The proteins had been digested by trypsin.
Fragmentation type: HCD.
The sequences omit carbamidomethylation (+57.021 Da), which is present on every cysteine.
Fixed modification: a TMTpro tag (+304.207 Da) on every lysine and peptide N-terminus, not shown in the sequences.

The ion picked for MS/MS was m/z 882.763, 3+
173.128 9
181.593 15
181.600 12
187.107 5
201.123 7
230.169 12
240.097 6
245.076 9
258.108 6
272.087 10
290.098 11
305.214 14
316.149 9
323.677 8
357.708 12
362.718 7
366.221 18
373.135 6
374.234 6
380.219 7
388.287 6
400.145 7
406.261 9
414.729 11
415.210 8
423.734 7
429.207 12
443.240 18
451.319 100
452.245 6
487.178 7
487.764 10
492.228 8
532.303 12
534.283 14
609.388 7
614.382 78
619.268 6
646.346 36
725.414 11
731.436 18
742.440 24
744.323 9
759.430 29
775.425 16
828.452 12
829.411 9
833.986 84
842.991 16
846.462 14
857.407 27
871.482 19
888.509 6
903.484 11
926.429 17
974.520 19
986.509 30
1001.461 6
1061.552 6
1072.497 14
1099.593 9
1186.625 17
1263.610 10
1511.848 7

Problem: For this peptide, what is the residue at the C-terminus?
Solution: Lysine (K)

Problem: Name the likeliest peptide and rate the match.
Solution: TGS[+79.9663]NISGASSDVSLDEQYK
Reliability: 98%

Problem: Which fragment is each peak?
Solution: y1 451.319, y2 614.382, y3 742.440, y4 871.482, y5 986.509, y6 1099.593, y7 1186.625, b1 406.261, b4 744.323, b5 857.407, b7 1001.461, b8 1072.497, y3-NH3 725.414, b3-H3PO4 532.303, b4-H3PO4 646.346, b5-H3PO4 759.430, b6-H3PO4 846.462, b6-H2O 926.429, b7-H3PO4 903.484, b8-H3PO4 974.520, b9-H3PO4 1061.552, b11-H3PO4 1263.610, a5 829.411, int(IS-CO) 173.128, int(VS) 187.107, int(IS) 201.123, int(EQ-H2O) 240.097, int(DE) 245.076, int(EQ) 258.108, int(SSD-H2O) 272.087, int(SSD) 290.098, int(SLD) 316.149, int(DEQ) 373.135, cleaved tag 305.214

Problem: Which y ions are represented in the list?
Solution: y1, y2, y3, y4, y5, y6 and y7.